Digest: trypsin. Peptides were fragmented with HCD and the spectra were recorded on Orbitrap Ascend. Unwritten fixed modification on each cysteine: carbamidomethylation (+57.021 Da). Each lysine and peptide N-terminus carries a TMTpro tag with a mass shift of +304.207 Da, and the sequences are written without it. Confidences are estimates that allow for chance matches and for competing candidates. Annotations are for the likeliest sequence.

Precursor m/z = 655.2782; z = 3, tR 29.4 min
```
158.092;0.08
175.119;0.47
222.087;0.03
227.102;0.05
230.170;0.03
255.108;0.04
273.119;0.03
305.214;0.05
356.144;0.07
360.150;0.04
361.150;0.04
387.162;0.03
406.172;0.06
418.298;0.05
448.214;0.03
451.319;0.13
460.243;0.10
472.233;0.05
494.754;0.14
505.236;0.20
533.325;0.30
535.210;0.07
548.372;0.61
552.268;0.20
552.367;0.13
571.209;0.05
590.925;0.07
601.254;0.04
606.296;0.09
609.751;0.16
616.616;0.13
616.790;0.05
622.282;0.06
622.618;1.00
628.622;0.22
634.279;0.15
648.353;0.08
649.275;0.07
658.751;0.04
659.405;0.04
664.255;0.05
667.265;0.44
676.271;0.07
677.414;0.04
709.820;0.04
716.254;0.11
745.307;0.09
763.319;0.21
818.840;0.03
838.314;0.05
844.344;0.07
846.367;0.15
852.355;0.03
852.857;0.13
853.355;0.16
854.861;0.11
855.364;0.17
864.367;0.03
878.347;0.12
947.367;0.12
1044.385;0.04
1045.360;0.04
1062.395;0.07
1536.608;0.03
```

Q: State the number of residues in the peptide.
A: It has 14 residues.

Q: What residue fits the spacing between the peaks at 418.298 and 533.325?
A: The step is 115.027; aspartate (D) has residue mass 115.027 and matches it.

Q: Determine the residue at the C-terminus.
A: Arginine, written R.

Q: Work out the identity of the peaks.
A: {"y(1) +R": 175.119, "y(4) +ASD": 448.214, "y(5) +G": 505.236, "y(6) +E": 634.279, "y(7) +E": 763.319, "y(8) +D": 878.347, "y(12)^2": 716.254, "b(1) +I": 418.298, "b(2) +D": 533.325, "b(3) +D": 648.353, "b(5)^2 +RD": 460.243, "b(7)^2 +S(+79.97)D": 601.254, "y(1)-17": 158.092, "y(2)-17": 273.119, "y(3)-17": 360.150, "y(7)-18": 745.307, "y(9)-98": 947.367, "y(10)-98": 1062.395, "y(11)-98^2": 609.751, "y(12)-98^2": 667.265, "b(6)-98^2": 494.754, "b(7)-98^2": 552.268, "b(8)-98^2": 616.790, "b(10)-98^2": 709.820, "b(13)-98^2": 846.367, "precursor-98^3": 622.618, "precursor-18^3": 649.275, "internal-DDR": 387.162, "tag ion": 305.214}

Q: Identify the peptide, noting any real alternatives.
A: IDDRDS(+79.97)DEEGASDR
Estimated confidence: confident

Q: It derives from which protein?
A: ATP-dependent RNA helicase DDX54 (DDX54, Q8TDD1), residues 777 to 790.

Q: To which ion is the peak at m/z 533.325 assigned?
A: m/z 533.325: b(2), the first 2 residues (ID), charge 1+.

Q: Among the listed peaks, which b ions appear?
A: b1, b2, b3, b5 and b7.

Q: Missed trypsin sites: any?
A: Cleavage was missed after R4, for a total of 1.